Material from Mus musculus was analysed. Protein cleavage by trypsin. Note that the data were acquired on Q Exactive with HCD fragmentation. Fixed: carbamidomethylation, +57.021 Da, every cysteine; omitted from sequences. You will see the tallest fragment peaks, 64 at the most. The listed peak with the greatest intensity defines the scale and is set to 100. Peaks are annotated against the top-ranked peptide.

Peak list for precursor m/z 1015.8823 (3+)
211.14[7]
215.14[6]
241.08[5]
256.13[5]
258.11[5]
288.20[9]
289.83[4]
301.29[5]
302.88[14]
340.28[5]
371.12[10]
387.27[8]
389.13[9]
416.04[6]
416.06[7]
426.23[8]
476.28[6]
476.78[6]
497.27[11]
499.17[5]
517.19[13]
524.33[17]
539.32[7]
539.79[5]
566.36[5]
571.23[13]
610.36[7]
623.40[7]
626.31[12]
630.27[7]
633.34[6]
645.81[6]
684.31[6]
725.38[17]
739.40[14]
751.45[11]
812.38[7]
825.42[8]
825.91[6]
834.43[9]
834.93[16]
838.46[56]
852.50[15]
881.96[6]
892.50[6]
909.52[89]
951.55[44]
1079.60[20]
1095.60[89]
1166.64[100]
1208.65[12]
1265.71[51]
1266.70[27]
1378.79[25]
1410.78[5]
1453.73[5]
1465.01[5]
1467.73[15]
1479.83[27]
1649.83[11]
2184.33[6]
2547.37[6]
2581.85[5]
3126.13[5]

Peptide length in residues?
28 residues in total.

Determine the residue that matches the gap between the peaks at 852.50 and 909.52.
Between the peaks lies a gap of 57.02, matching glycine (G), for which the residue mass is 57.02.

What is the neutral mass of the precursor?
3044.625 Da, which is the difference m/z − 1.00728 multiplied by 3.

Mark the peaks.
288.20	y2 +IR
387.27	y3 +V
524.33	y4 +H
623.40	y5 +V
751.45	y6 +Q
852.50	y7 +T
909.52	y8 +G
1095.60	y9 +W
1166.64	y10 +A
1265.71	y11 +V
1378.79	y12 +L
1479.83	y13 +T
211.14	b2 +IP
539.32	b5 +LSQ
610.36	b6 +A
739.40	b7 +E
838.46	b8 +V
951.55	b9 +I
1079.60	b10 +Q
1208.65	b11 +E
1467.73	b14 +GSD
892.50	y8-NH3
539.79	y9-NH3++
1649.83	b16-H2O
215.14	internal-TL
258.11	internal-QE
389.13	internal-EGSD
426.23	internal-PLSQ
497.27	internal-PLSQA
626.31	internal-PLSQAE

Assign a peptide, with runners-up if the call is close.
1. IPLSQAEVIQEGSDVTLVAWGTQVHVIR (0.85)
2. PILSQAEVIQEGSDVTLVAWGTQVHVIR (0.10)
The order of two neighbouring residues is in doubt.

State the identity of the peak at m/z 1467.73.
Ion: b14. m/z: 1467.73. Corresponds to the first 14 residues (IPLSQAEVIQEGSD), charge 1+.